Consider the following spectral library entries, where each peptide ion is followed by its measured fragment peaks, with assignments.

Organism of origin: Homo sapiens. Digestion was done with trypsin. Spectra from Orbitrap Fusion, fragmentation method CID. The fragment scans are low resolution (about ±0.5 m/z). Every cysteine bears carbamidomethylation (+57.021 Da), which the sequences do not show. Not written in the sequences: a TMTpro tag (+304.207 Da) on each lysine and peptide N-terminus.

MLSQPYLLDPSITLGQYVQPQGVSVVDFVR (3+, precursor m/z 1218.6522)
(421.30, 36) [y3]
(536.30, 85) [y4]
(537.36, 32) [y4 13C]
(549.36, 33) [b2]
(602.23, 51)
(635.39, 96) [y5]
(636.37, 68)
(657.10, 37)
(662.34, 36)
(666.21, 50)
(734.48, 33) [y6]
(746.47, 34) [b4-H2O]
(764.51, 199) [b4]
(765.46, 76) [b4 13C]
(766.41, 32)
(790.43, 41)
(821.52, 424) [y7]
(822.54, 262) [y7 13C]
(823.53, 100)
(861.55, 32) [b5]
(889.68, 37) [y16++]
(930.28, 118)
(931.18, 50)
(959.52, 79)
(960.56, 46)
(975.51, 53)
(977.64, 120) [y9]
(978.62, 70) [y9 13C]
(996.93, 83) [y18++]
(1024.64, 86) [b6]
(1025.62, 51) [b6 13C]
(1074.61, 81)
(1075.65, 53)
(1087.68, 133) [y10-H2O or y20-H2O++]
(1088.65, 112)
(1089.75, 46)
(1096.81, 54) [y20++]
(1104.50, 42)
(1105.46, 45)
(1113.44, 730) [b17++]
(1114.31, 384)
(1137.60, 123) [b7]
(1138.74, 98) [b7 13C]
(1145.45, 167) [y21++]
(1146.34, 105)
(1154.44, 48)
(1162.97, 225) [b18++]
(1163.78, 156)
(1185.06, 50)
(1201.80, 45)
(1202.74, 1000) [y11]
(1203.71, 893) [y11 13C]
(1204.66, 262)
(1205.63, 49)
(1250.80, 442) [b8]
(1251.76, 341) [b8 13C]
(1252.77, 105)
(1313.77, 72) [y12-NH3]
(1314.67, 64) [y12-NH3 13C]
(1315.70, 39)
(1316.80, 34)
(1330.81, 465) [y12]
(1331.79, 374) [y12 13C]
(1332.79, 128)
(1339.85, 35)
(1365.83, 536) [b9]
(1366.84, 473) [b9 13C]
(1367.89, 203)
(1368.81, 58)
(1417.64, 207) [b23++]
(1418.43, 225)
(1429.84, 160) [y13]
(1430.84, 141) [y13 13C]
(1431.84, 60)
(1501.71, 30)
(1502.45, 38)
(1560.20, 50)
(1560.99, 83)
(1561.82, 43)
(1592.88, 73) [y14]
(1593.93, 75) [y14 13C]
(1594.94, 34)
(1662.98, 211) [b12]
(1663.95, 239) [b12 13C]
(1664.95, 86)
(1688.97, 47)
(1689.93, 60)
(1691.05, 39)
(1692.01, 40)
(1741.26, 111)
(1742.02, 37)
(1763.99, 40) [b13]
(1764.96, 61)
(1777.97, 39) [y16]
(1778.90, 79)
(1780.05, 32)
(1877.02, 72) [b14]
(1878.05, 107)
(1879.02, 45)
(1935.09, 30)
Certainty: 99%

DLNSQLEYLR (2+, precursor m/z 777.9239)
(418.30, 19)
(420.29, 123) [b1]
(434.30, 20) [y3-NH3]
(451.29, 99) [y3]
(452.26, 24) [y3 13C]
(488.33, 42)
(503.28, 52)
(519.42, 23)
(533.38, 35) [b2]
(553.04, 22)
(580.32, 24) [y4]
(610.34, 22)
(618.43, 19)
(621.41, 19)
(647.40, 38) [b3]
(652.88, 451)
(660.07, 1000)
(661.23, 59)
(676.72, 28)
(693.50, 54) [y5]
(707.94, 19)
(709.55, 19)
(716.73, 19)
(717.81, 23)
(730.71, 24)
(734.54, 27) [b4]
(738.85, 24)
(742.74, 21)
(745.07, 20)
(746.96, 28)
(748.78, 24)
(750.60, 32)
(751.34, 26)
(752.72, 22)
(755.14, 22)
(756.19, 175)
(757.04, 93)
(759.51, 43)
(760.58, 52)
(761.76, 63)
(762.54, 56)
(763.39, 28)
(764.65, 77)
(766.04, 100)
(767.01, 54)
(769.15, 323) [precursor-H2O++]
(769.91, 59)
(785.17, 26)
(795.49, 24)
(808.50, 20)
(823.98, 28)
(825.26, 18)
(841.92, 22)
(846.36, 21)
(849.56, 20)
(857.10, 18)
(862.56, 108) [b5]
(863.48, 40) [b5 13C]
(868.78, 20)
(870.14, 57)
(879.66, 177)
(880.69, 57)
(887.91, 20)
(890.37, 27)
(897.58, 19)
(908.49, 70) [y7]
(909.57, 30) [y7 13C]
(912.79, 23)
(914.55, 25)
(915.64, 29)
(933.70, 37)
(937.53, 20)
(939.13, 23)
(974.59, 19)
(975.54, 54) [b6]
(997.97, 48)
(1022.59, 59) [y8]
(1023.57, 21) [y8 13C]
(1087.76, 45)
(1088.69, 25)
(1104.65, 119) [b7]
(1105.70, 30) [b7 13C]
(1135.65, 214) [y9]
(1136.61, 95) [y9 13C]
(1267.66, 30) [b8]
(1324.78, 21)
(1325.78, 33)
(1326.74, 28)
(1380.83, 52) [b9]
(1381.76, 62)
(1382.64, 22)
(1394.81, 27)
(1395.78, 177)
(1396.74, 151)
(1397.73, 120)
(1398.78, 243)
(1399.81, 219)
(1400.78, 146)
(1401.75, 53)
(1425.77, 22)
Certainty: 99%

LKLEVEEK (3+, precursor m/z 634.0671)
(230.14, 16)
(305.29, 25)
(411.69, 17)
(418.34, 38) [b1]
(418.98, 14)
(425.69, 31)
(426.36, 15)
(451.28, 75) [y1]
(452.29, 15) [y1 13C]
(482.28, 73) [b3++]
(483.02, 24)
(486.51, 15)
(495.08, 18)
(510.00, 26)
(510.85, 17)
(532.61, 24)
(539.56, 18)
(545.38, 17)
(546.81, 267) [b4++]
(547.43, 84)
(548.42, 17)
(562.85, 22)
(564.30, 13)
(578.71, 17)
(580.29, 73) [y2]
(581.60, 55)
(593.26, 33)
(596.22, 104) [b5++]
(597.00, 51)
(605.66, 17)
(607.56, 33)
(611.73, 24)
(612.54, 22)
(613.41, 45)
(614.96, 14)
(616.34, 25)
(618.78, 129)
(619.96, 21)
(621.35, 25)
(622.71, 54)
(623.60, 17)
(624.73, 66)
(625.48, 87)
(626.51, 26)
(627.93, 98) [precursor-H2O+++]
(645.29, 15)
(646.82, 16)
(652.30, 14)
(655.54, 18)
(657.10, 18)
(660.81, 89) [b6++]
(661.42, 51)
(676.05, 13)
(685.20, 19)
(691.55, 18)
(695.55, 31)
(709.32, 84) [y3]
(711.30, 21)
(713.90, 15)
(722.08, 18)
(725.39, 93) [b7++]
(726.13, 45)
(733.06, 14)
(734.27, 20)
(735.01, 19)
(742.14, 68) [y7++]
(773.43, 21)
(798.46, 28)
(799.12, 15)
(804.15, 14)
(806.07, 14)
(807.46, 17)
(808.48, 82) [y4]
(809.43, 48) [y4 13C]
(827.05, 24)
(834.81, 25)
(836.08, 188)
(857.07, 13)
(862.05, 33)
(863.29, 67)
(864.21, 62)
(864.92, 18)
(870.87, 262)
(871.79, 553)
(872.78, 1000)
(873.67, 613)
(874.84, 14)
(885.56, 18)
(886.34, 36)
(887.25, 50)
(887.95, 13)
(937.58, 40) [y5]
(1050.62, 19)
(1051.51, 14)
(1107.59, 14)
(1110.77, 15)
(1111.65, 18)
(1112.71, 21)
(1113.77, 23)
(1320.90, 14)
Certainty: 99%

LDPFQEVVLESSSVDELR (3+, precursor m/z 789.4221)
(288.20, 109) [y2]
(417.21, 116) [y3]
(451.26, 243)
(452.22, 68)
(453.35, 74)
(517.87, 262)
(530.42, 64)
(532.29, 504) [y4]
(533.24, 165) [y4 13C]
(548.54, 103)
(567.40, 535)
(568.69, 65)
(597.12, 129)
(607.57, 79)
(616.16, 66)
(616.97, 1000) [b8++ or y11++]
(617.85, 163)
(618.60, 68)
(631.37, 163) [y5]
(632.22, 85) [y5 13C]
(633.10, 88)
(673.45, 420) [b9++]
(674.12, 229)
(683.83, 83)
(695.16, 61)
(710.06, 89)
(711.01, 70)
(713.06, 64)
(714.65, 66)
(718.33, 481) [y6]
(719.27, 234) [y6 13C]
(720.04, 96)
(727.19, 86)
(737.83, 506) [b10++]
(738.54, 308)
(739.68, 111)
(740.70, 85)
(741.57, 64)
(745.59, 64)
(750.28, 186)
(751.01, 66)
(751.85, 91)
(756.29, 151)
(757.33, 135)
(758.35, 113)
(762.87, 98)
(765.88, 62)
(767.59, 243)
(768.41, 64)
(769.41, 248)
(770.26, 64)
(771.63, 375)
(772.47, 302)
(773.13, 162)
(774.00, 61)
(774.99, 68)
(776.46, 684)
(777.59, 425)
(778.41, 148)
(780.19, 244)
(781.13, 327)
(781.85, 79)
(805.46, 247) [y7]
(806.49, 173)
(816.19, 433) [b12-H2O++]
(825.62, 69)
(847.43, 91)
(850.59, 217)
(857.64, 92)
(858.72, 62)
(859.49, 156) [b13-H2O++]
(874.43, 84) [y8-H2O]
(892.45, 197) [y8]
(893.42, 122) [y8 13C]
(894.54, 75)
(909.20, 982) [b14-H2O++]
(910.16, 145)
(910.96, 94)
(918.73, 176)
(928.50, 85)
(929.46, 92)
(954.58, 74)
(958.12, 75)
(959.36, 75)
(983.28, 88)
(990.12, 69)
(1004.64, 75)
(1007.43, 81)
(1021.50, 220) [y9]
(1022.52, 135) [y9 13C]
(1025.29, 70)
(1040.38, 214) [b16++]
(1096.73, 327) [b17++]
(1097.61, 100)
(1133.66, 189) [b7]
(1134.64, 115)
(1135.61, 95)
(1232.75, 194) [b8]
(1233.75, 144) [b8 13C]
(1234.71, 72)
Certainty: 99%

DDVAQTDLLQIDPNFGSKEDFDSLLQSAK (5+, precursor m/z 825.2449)
(353.95, 58)
(451.44, 406) [y1]
(452.38, 65) [y1 13C]
(468.14, 85)
(516.34, 68)
(522.25, 207) [y2]
(523.29, 96) [y2 13C]
(525.54, 242)
(534.90, 56)
(546.27, 89)
(581.92, 516) [b8++]
(582.90, 108)
(609.72, 81)
(629.85, 132)
(633.39, 88)
(634.29, 135) [b3]
(638.59, 750) [b9++]
(639.65, 142)
(656.54, 95)
(692.46, 109)
(693.27, 67)
(699.50, 80)
(702.15, 208)
(706.36, 82)
(721.45, 81)
(737.37, 255) [y4]
(740.42, 55)
(741.43, 120)
(745.70, 87)
(755.64, 76)
(759.04, 1000) [b11++]
(759.90, 115)
(766.39, 99)
(768.39, 59)
(774.90, 134)
(793.70, 71)
(804.11, 81)
(807.79, 57)
(808.42, 83)
(810.62, 67)
(813.20, 136)
(815.17, 129)
(816.62, 105)
(817.50, 166)
(831.45, 142)
(832.20, 98)
(833.57, 138) [b5 or y5-NH3]
(837.23, 51)
(863.55, 215)
(869.69, 848) [y18+++]
(870.59, 165)
(878.81, 108)
(879.70, 92)
(888.10, 106)
(896.65, 252)
(902.08, 87)
(907.33, 702) [y19+++]
(908.51, 70)
(910.36, 61)
(915.12, 171)
(919.33, 173)
(926.45, 99)
(935.46, 126)
(936.30, 62)
(937.66, 88)
(942.56, 60)
(944.48, 79)
(949.94, 537) [y20+++]
(950.84, 271)
(952.43, 120)
(964.58, 61)
(970.03, 65)
(974.09, 59)
(981.57, 55)
(986.59, 50)
(988.04, 327)
(988.85, 55)
(995.61, 104) [b15++]
(1000.93, 92)
(1012.53, 104)
(1019.69, 128)
(1026.53, 90)
(1043.17, 238)
(1047.94, 167)
(1049.64, 66) [b7]
(1050.48, 84) [y7]
(1051.73, 82)
(1056.27, 120)
(1057.67, 89)
(1070.17, 257)
(1078.98, 115)
(1086.27, 164)
(1099.83, 100)
(1135.79, 63)
(1146.02, 55)
(1162.53, 100) [b8]
(1164.85, 59)
(1192.18, 76)
(1266.49, 63)
(1348.30, 70) [b19++]
Certainty: 99%

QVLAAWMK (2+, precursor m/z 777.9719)
(433.32, 314) [b1]
(451.38, 724) [y1]
(474.44, 247)
(531.02, 232)
(532.38, 345) [b2]
(564.54, 205)
(582.41, 409) [y2]
(645.50, 551) [b3]
(692.59, 216)
(716.57, 543) [b4]
(733.82, 162)
(736.08, 240)
(742.42, 178)
(744.36, 194)
(748.37, 195)
(751.32, 225)
(753.60, 193)
(756.50, 207)
(759.28, 318)
(760.31, 315)
(761.29, 362)
(762.33, 304)
(763.56, 239)
(764.65, 204)
(765.60, 209)
(766.66, 551)
(767.69, 441)
(768.81, 1000) [precursor-H2O++]
(769.63, 403)
(787.60, 283) [b5]
(792.42, 161)
(805.53, 196)
(811.51, 279)
(817.89, 233)
(820.59, 674)
(821.65, 266)
(826.28, 200)
(827.11, 325)
(833.30, 188)
(834.48, 221)
(835.67, 203)
(837.16, 188)
(838.86, 202)
(839.62, 402) [y4]
(845.14, 201)
(847.69, 313)
(848.50, 271)
(849.40, 219)
(857.27, 198)
(862.29, 187)
(863.36, 170)
(864.38, 251)
(865.33, 197)
(866.34, 179)
(868.16, 223)
(868.90, 163)
(873.00, 708)
(873.95, 500)
(876.00, 201)
(880.24, 329)
(884.37, 212)
(886.60, 168)
(887.52, 336)
(892.81, 207)
(896.52, 196)
(897.43, 244)
(901.63, 573)
(902.38, 171)
(904.29, 180)
(907.46, 206)
(908.65, 163)
(910.62, 616) [y5]
(911.74, 612)
(914.34, 206)
(925.09, 187)
(928.96, 167)
(929.69, 233)
(930.43, 171)
(932.76, 224)
(939.73, 168)
(941.21, 609)
(942.23, 347)
(945.82, 180)
(971.85, 180)
(973.74, 346) [b6]
(976.82, 169)
(979.72, 217)
(983.11, 174)
(984.09, 191)
(1023.65, 369) [y6]
(1104.71, 291) [b7]
(1122.76, 386) [y7]
(1325.86, 179)
(1394.93, 162)
(1395.88, 166)
(1396.87, 193)
(1397.85, 326)
(1398.90, 649)
(1399.88, 537)
(1400.95, 528)
Certainty: 99%